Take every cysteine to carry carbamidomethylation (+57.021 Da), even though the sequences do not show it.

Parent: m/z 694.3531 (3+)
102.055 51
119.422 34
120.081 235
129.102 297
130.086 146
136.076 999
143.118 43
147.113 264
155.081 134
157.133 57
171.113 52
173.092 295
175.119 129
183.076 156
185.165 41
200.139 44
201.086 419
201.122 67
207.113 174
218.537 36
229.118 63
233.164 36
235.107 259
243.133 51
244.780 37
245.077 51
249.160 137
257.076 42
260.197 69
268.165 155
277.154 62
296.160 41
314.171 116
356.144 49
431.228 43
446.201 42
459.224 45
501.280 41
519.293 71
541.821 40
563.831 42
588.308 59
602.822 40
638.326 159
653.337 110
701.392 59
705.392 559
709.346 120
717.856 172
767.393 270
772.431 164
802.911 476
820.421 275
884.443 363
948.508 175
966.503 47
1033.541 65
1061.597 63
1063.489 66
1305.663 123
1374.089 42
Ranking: {"EAIYAVEDELKDPNSFLK": "firm"}
Formula: C94H145N21O32; Cleavages seen: 12 of 17; From protein: Glutamine synthetase (glnA, B9L8G1); Position in protein: 425-442; Stretches of unproven order: E1-A2, D8-E9, P13-F16
Peak identities: 102.06 = a1, 120.08 = imm F, 129.10 = y1-H2O, 130.09 = y1-NH3, 136.08 = imm Y, 143.12 = internal AV-CO, 147.11 = y1, 171.11 = internal AV, 173.09 = a2, 183.08 = b2-H2O, 201.09 = b2, 201.12 = internal VE-CO, 207.11 = internal YA-CO, 229.12 = internal VE, 235.11 = internal YA, 243.13 = internal EL, 245.08 = internal ED, 249.16 = internal IY-CO, 260.20 = y2, 277.15 = internal IY, 296.16 = b3-H2O, 314.17 = b3, 446.20 = internal PNSF, 459.22 = b4-H2O, 653.34 = y11²⁺, 705.39 = y6, 709.35 = y12-NH3²⁺, 717.86 = y12²⁺, 767.39 = y13²⁺, 802.91 = y14²⁺, 820.42 = y7, 884.44 = y15²⁺, 948.51 = y8, 1061.60 = y9, 1305.66 = y11

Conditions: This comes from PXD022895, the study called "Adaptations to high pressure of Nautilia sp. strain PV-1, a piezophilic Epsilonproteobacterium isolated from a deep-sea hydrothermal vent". Sample organism: Nautilia sp. PV-1. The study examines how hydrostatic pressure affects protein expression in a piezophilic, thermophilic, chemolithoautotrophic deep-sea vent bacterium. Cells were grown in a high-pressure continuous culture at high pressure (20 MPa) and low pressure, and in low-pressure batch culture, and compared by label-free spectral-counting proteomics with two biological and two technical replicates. Conditions of this sample: strain: PV-1; material: cells; genome: NZ_CP026530. The protease used was trypsin. Analysis was carried out on Q Exactive HF.